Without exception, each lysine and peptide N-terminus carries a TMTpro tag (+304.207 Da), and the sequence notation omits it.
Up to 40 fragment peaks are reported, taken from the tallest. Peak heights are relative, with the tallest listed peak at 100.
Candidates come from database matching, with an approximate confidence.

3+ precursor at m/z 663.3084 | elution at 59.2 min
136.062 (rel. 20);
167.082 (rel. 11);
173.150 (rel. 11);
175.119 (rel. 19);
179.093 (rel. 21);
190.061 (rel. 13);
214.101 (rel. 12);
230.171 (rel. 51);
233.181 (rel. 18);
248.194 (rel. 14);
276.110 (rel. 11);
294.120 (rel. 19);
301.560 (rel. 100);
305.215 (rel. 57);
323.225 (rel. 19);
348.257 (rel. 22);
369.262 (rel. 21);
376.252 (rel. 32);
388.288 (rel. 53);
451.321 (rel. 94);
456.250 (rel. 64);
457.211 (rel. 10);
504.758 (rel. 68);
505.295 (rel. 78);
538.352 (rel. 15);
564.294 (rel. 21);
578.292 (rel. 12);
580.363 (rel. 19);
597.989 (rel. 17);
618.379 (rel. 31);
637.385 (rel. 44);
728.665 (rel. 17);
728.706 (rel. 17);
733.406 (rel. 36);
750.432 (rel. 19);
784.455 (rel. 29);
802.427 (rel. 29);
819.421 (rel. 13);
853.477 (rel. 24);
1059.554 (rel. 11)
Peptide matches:
- AEIDS[Phospho]HS[Phospho]FGEK [99%]
Modifications: phosphorylation on S5 and phosphorylation on S7
Formula: C68[13C]14H130N16[15N]4O32P2
Precursor error: +2.4 ppm
Bond coverage: 8 of 10
Species: Mus musculus
Measured neutral mass: 1986.903 Da
Order not shown by the fragments: S5-S7
Ions assigned:
- 305.215: intact tag
- 348.257: a(1)
- 376.252: b(1)
- 451.321: y(1)
- 505.295: b(2)
- 580.363: y(2)
- 618.379: b(3)
- 637.385: y(3)
- 733.406: b(4)
- 784.455: y(4)
- 802.427: b(5)-H3PO4
- 853.477: y(5)-H3PO4

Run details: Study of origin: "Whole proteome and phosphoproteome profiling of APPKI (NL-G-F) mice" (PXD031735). The sample is from Mus musculus. Conditions of this sample: material: brain. The proteins were cleaved with trypsin. MS/MS on Q Exactive HF, fragmentation by HCD.